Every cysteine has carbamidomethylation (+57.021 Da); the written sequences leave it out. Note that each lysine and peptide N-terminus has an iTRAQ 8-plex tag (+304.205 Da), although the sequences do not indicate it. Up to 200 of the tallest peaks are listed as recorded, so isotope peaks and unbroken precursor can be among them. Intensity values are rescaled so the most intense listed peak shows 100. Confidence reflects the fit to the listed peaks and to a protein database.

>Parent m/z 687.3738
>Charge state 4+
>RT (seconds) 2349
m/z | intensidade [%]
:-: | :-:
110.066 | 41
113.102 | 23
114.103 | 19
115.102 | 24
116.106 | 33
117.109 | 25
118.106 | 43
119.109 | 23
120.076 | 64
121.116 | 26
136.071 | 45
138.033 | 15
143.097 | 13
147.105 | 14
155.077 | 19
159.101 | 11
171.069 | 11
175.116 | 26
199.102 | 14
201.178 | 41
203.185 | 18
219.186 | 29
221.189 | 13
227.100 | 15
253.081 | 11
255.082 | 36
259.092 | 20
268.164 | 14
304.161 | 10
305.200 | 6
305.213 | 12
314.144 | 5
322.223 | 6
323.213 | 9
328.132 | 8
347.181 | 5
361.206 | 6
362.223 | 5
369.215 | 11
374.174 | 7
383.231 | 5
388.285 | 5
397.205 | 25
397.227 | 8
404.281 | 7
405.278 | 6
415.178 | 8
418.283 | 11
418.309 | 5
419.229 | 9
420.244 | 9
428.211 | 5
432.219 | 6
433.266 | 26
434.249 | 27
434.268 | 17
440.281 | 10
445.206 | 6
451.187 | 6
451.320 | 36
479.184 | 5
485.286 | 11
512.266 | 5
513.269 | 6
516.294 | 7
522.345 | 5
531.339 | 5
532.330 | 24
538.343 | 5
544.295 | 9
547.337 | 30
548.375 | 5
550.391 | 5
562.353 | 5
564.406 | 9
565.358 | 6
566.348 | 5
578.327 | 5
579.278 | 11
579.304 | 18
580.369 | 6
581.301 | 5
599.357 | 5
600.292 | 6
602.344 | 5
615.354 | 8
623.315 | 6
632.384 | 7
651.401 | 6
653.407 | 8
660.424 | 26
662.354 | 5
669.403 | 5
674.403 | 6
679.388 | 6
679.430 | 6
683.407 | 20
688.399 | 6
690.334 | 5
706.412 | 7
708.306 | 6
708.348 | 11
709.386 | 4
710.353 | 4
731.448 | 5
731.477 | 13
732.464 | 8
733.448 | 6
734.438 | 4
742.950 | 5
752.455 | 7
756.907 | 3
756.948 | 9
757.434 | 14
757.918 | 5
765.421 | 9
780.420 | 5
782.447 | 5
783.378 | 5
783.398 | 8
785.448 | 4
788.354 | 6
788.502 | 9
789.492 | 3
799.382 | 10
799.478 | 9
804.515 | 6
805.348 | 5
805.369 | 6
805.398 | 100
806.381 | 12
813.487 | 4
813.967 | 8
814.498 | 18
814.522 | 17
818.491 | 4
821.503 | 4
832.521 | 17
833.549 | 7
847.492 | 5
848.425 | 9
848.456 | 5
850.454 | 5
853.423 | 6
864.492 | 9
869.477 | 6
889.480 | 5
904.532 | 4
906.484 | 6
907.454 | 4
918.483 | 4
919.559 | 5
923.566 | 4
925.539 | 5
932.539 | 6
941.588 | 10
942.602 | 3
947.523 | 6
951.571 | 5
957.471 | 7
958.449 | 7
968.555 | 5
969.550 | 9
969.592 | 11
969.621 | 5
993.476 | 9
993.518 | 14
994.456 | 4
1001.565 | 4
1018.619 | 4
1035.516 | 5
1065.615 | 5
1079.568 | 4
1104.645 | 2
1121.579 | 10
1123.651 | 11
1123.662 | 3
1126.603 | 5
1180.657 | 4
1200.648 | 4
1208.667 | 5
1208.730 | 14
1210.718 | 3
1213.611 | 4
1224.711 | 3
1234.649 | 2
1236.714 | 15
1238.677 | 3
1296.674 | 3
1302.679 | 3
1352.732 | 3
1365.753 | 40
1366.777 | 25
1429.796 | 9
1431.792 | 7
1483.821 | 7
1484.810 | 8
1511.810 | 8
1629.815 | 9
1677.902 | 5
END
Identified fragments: 113.102 = reporter ion; 114.103 = reporter ion; 115.102 = reporter ion; 116.106 = reporter ion; 117.109 = reporter ion; 118.106 = reporter ion; 119.109 = reporter ion; 121.116 = reporter ion; 175.116 = y1; 268.164 = internal PGL; 304.161 = y2; 305.213 = whole tag; 397.205 = internal PGLE; 415.178 = internal STPE; 432.219 = y3; 434.249 = b1; 445.206 = y7-NH3(2+); 485.286 = b6(2+); 547.337 = b2; 579.278 = y4; 660.424 = b3; 731.448 = b4; 756.907 = b11(2+); 788.354 = y6-NH3; 804.515 = a5; 805.398 = y6; 814.498 = b5-H2O; 832.521 = b5; 951.571 = b6-H2O; 969.550 = b6; 993.476 = y8; 1035.516 = y18-NH3(2+); 1123.651 = b8; 1208.730 = a9; 1213.611 = b19-NH3(2+); 1236.714 = b9; 1365.753 = b10
Assignment: ELLATHPGLEFLQSTPEFQER
Est. probability: 99%
Modifications: only the fixed ones; Precursor mass error: +13.8 ppm; Explained intensity: 32%

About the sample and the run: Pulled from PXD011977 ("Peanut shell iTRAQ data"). Source organism: Arachis hypogaea. Sample details: run type: fraction series; material: shell; extract: high-pH reversed-phase peptide fraction; itraq channels: mixed treatment conditions. Protease used: trypsin. Instrument: TripleTOF 5600.